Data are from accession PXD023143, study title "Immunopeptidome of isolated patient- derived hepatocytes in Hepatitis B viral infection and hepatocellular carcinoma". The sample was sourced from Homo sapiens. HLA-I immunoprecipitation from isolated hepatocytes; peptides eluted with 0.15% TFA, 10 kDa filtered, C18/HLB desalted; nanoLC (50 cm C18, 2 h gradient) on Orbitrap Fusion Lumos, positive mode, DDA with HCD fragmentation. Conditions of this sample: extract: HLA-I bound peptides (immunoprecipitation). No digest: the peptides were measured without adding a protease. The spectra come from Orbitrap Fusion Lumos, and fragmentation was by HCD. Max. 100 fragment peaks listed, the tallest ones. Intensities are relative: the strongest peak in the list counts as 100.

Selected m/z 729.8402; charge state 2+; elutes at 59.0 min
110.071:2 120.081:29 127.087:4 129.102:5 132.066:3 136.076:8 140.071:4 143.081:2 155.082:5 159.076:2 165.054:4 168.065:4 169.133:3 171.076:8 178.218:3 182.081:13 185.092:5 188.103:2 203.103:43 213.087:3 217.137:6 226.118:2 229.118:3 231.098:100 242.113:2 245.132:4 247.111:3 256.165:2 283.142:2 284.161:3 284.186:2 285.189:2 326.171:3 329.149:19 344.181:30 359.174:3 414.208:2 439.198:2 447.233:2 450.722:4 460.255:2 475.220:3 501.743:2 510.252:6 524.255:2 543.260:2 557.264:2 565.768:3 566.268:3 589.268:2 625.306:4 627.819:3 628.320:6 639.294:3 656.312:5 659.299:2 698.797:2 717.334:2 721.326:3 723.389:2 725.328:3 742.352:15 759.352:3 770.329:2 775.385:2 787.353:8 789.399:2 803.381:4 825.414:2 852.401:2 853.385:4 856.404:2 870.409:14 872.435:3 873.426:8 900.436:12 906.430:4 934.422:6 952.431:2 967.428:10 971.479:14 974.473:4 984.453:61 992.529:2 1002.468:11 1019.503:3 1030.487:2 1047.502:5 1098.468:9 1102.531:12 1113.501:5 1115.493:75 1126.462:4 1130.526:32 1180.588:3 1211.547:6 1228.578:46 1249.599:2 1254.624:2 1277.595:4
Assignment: TEIMNQREQFY 99%
Chemical formula: C63H95N17O21S; Calculated mass: 1457.6609 Da; Error: +3.4 ppm; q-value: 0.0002; Protein: Hydroxymethylglutaryl-CoA synthase, mitochondrial (HMGCS2, P54868); Position in protein: 461-471; Precursor neutral mass: 1457.666 Da; Stretches of unproven order: T1-E2
Peak assignments:
mz,ion
231.098,b2
1115.493,y8
984.453,y7
1228.578,y9
203.103,a2
1130.526,b9
344.181,b3
120.081,imm. F
329.149,y2
742.352,y5
870.409,y6
182.081,y1
1102.531,a9
1002.468,b8
967.428,y7-NH3
1098.468,y8-NH3
136.076,imm. Y
873.426,b7
217.137,internal-IM-CO
1211.547,y9-NH3
1113.501,b9-NH3
1277.595,b10
974.473,a8
853.385,y6-NH3
245.132,internal-IM
475.220,b4
566.268,b9(2+) isotope
213.087,b2-H2O
326.171,b3-H2O
565.768,b9(2+)
359.174,internal-IMN
721.326,precursor-NH3(2+)
725.328,y5-NH3
639.294,b10(2+)
852.401,y6-H2O
414.208,internal-QRE
856.404,b7-NH3
1249.599,a10
589.268,b5
439.198,y3-H2O